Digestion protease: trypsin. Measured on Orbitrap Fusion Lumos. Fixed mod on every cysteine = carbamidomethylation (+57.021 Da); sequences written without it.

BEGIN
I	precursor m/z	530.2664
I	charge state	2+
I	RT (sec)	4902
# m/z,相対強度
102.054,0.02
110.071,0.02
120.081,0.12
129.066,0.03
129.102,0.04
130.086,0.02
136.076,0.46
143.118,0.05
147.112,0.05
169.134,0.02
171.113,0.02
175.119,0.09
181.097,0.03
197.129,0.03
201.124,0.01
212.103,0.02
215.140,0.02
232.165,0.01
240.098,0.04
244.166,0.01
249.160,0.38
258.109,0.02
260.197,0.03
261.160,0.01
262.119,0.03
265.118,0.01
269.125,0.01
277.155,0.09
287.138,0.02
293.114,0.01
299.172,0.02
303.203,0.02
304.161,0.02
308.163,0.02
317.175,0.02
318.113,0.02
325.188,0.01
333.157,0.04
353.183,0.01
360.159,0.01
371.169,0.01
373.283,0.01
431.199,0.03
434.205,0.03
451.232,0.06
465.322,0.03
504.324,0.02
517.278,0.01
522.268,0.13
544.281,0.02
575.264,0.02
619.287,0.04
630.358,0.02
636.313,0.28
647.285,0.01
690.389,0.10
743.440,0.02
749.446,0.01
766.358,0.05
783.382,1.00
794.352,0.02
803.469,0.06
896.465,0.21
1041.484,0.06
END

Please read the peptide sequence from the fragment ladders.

Precursor m/z = 530.2664, charge = 2+, neutral mass = 1058.518 Da.

Series: y; read from: C-terminus; start: water plus a proton (19.018):
y1 175.119: +156.101 = R
y2 304.161: +129.042 = E
y3 451.232: +147.071 = F
y4 522.268: +71.036 = A
y5 636.313: +114.045 = N
y6 783.382: +147.069 = F
y7 896.465: +113.083 = L/I
Last y ion to whole peptide (MH+): 163.06 = Y

The matching sequence is YLFNAFER, which has a calculated mass of 1058.519 Da. Telling L from I takes more than these masses.

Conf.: 0.99
Assigned peaks: 175.119 [y1], 304.161 [y2], 451.232 [y3], 522.268 [y4], 636.313 [y5], 783.382 [y6], 896.465 [y7], 277.155 [b2], 287.138 [y2-NH3], 434.205 [y3-NH3], 619.287 [y5-NH3], 766.358 [y6-NH3], 249.160 [a2], 261.160 [int. LF], 262.119 [int. FN], 333.157 [int. FNA], 102.054 [imm E], 120.081 [imm F], 136.076 [imm Y]